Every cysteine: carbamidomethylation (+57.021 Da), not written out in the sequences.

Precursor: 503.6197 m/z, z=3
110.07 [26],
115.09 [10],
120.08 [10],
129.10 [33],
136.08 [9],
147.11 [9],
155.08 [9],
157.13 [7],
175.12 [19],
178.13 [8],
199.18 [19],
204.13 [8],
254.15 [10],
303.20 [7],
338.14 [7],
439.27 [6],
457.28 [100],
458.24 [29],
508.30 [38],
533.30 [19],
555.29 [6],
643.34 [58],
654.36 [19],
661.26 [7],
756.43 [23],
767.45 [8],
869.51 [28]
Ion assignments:
147.11	y1
204.13	y2
303.20	y3
457.28	y5
643.34	y7
756.43	y8
869.51	y9
129.10	y1-18
155.08	int(PG)
254.15	int(PGV)
Candidate sequences:
- SKNNPVLIGEPGVGK [high, 99%]
Mods: none | Formula: C66H113N19O21 | Mass error: +0.9 ppm | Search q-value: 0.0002

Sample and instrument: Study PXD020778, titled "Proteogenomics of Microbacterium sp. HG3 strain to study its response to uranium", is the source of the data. The sample material stems from Microbacterium sp. Recorded for this sample: strain: HG3. Digestion enzyme: trypsin. Instrument = Q Exactive HF.